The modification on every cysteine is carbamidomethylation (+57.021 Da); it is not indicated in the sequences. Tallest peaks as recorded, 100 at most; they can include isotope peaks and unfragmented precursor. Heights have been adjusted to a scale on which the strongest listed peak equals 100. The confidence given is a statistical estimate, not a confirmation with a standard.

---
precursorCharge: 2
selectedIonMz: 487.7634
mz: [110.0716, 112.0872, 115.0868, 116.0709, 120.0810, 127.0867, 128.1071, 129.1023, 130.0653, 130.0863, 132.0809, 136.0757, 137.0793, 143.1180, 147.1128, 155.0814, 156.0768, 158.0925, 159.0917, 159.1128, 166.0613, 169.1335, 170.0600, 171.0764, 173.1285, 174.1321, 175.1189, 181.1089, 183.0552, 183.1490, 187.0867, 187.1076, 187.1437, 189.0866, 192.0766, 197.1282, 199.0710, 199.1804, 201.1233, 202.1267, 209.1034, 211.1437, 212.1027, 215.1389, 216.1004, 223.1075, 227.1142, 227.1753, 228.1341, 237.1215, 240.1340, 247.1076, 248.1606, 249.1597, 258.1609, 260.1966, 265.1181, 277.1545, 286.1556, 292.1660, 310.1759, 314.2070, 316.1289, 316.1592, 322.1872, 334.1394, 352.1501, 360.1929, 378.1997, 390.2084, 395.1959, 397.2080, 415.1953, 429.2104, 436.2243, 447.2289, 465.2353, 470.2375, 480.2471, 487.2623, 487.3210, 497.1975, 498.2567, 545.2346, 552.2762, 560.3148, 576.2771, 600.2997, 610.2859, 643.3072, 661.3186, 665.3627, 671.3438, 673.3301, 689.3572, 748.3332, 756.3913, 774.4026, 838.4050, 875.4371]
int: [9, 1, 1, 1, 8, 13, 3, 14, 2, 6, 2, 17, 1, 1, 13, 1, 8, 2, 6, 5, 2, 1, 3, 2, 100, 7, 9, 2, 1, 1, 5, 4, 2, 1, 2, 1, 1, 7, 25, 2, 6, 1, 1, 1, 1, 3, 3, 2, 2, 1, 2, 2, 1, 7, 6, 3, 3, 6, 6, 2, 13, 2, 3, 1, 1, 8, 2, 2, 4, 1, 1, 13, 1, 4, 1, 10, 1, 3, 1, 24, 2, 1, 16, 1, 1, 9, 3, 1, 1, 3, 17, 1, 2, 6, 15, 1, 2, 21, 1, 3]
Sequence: SLLYTSYK
Probability correct: 99%
Not ruled out: none in contention
Elemental formula: C46H71N9O14
Precursor error: +0.2 ppm
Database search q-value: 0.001
Peak labels: 147.1128 = y1, 310.1759 = y2, 397.2080 = y3, 498.2567 = y4, 661.3186 = y5, 774.4026 = y6, 201.1233 = b2, 314.2070 = b3, 129.1023 = y1-H2O, 130.0863 = y1-NH3, 292.1660 = y2-H2O, 480.2471 = y4-H2O, 643.3072 = y5-H2O, 756.3913 = y6-H2O, 173.1285 = a2, 171.0764 = internal TS-H2O, 189.0866 = internal TS, 199.1804 = internal LL-CO, 227.1753 = internal LL, 237.1215 = internal YT-CO, 247.1076 = internal YT-H2O, 249.1597 = internal LY-CO, 265.1181 = internal YT, 277.1545 = internal LY, 334.1394 = internal YTS-H2O, 352.1501 = internal YTS, 360.1929 = internal LYT-H2O, 378.1997 = internal LYT, 465.2353 = internal LYTS, 136.0757 = imm Y, 137.0793 = imm Y isotope, 174.1321 = a2 isotope, 202.1267 = b2 isotope

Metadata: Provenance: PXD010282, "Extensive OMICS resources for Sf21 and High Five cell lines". Species listed for the study: Spodoptera frugiperda and Trichoplusia ni. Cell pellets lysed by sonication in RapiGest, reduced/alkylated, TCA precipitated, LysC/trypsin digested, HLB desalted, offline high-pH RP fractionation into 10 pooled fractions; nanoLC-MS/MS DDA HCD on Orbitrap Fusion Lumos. The sample: strain: Sf21; material: cells; extract: tryptic peptides, high pH reversed-phase prefractionated; method: MaxQuant Andromeda peak list, HCD FTMS. Digestion was done with trypsin. Fragment m/z values are singly charged equivalents where a charge could be assigned, and as recorded otherwise.